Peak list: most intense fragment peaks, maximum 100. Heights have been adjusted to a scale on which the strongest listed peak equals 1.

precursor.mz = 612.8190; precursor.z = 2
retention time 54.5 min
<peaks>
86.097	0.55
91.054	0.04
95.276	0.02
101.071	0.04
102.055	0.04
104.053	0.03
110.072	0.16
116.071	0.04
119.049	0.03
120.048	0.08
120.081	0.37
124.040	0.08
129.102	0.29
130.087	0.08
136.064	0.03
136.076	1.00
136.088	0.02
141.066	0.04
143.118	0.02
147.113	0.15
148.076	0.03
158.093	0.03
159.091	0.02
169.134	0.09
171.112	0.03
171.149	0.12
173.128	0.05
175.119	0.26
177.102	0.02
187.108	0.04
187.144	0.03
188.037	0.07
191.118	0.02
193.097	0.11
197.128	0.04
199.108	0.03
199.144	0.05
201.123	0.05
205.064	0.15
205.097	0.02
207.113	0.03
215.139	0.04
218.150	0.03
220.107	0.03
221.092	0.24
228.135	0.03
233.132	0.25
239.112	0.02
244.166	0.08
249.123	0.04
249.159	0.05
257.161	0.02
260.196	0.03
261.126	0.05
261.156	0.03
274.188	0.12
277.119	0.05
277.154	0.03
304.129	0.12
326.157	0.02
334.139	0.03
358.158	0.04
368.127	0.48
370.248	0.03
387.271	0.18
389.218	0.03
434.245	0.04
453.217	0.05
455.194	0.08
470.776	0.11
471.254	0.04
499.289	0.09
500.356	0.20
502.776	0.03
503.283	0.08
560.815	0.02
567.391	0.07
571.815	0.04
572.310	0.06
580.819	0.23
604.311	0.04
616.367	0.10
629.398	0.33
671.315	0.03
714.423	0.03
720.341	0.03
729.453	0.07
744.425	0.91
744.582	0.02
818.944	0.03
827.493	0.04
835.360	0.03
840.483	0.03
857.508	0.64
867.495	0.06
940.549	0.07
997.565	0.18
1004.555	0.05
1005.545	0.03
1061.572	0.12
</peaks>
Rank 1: YGM[Oxidation]IDEILVR (prob. 99%)
Modified residues: oxidation on M3 | Chemical formula: C54H89N13O17S | Precursor error: +1.2 ppm | Intensity explained: 63% | Bonds covered: 9 of 9 | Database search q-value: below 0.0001 | Order not shown by the fragments: none
Peak identities: imm. Y at 136.076 | y6 at 744.425 | y7 at 857.508 | imm. L/I at 86.097 | b3 at 368.127 | y5 at 629.398 | y1 at 175.119 | internal-M[Oxidation]I-CO at 233.132 | b2 at 221.092 | precursor-CH4SO++ at 580.819 | y4 at 500.356 | y3 at 387.271 | y9-CH4SO at 997.565 | internal-GM[Oxidation] at 205.064 | y9 at 1061.572 | y2 at 274.188 | b3-CH4SO at 304.129 | a2 at 193.097 | y8-CH4SO++ at 470.776 | y8-CH4SO at 940.549 | internal-M[Oxidation]I at 261.126 | imm. E at 102.055 | internal-IDE at 358.158 | precursor-NH3++ at 604.311 | imm. M at 104.053 | y8++ at 502.776 | y3-NH3 at 370.248 | y1-NH3 at 158.093 | y7-NH3 at 840.483 | y2-NH3 at 257.161

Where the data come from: Derived from Maribacter sp. MAR_2009_72. The study asks how particle-associated Maribacter strains degrade laminarin without a canonical polysaccharide utilization locus. Maribacter sp. MAR_2009_72 was grown on limiting casamino acids alone or with added laminarin, glucose or galactose, in triplicate cultures, and whole-cell proteomes were compared. Recorded for this sample: strain: MAR_2009_72 (DSM 29384); material: cells; medium: HaHa_100V with 0.3 g/L casamino acids; treatment: galactose; dose: 2 g/L; time: harvest at OD600 0.25. Digestion protease: trypsin. MS/MS on Q Exactive HF, fragmentation by HCD.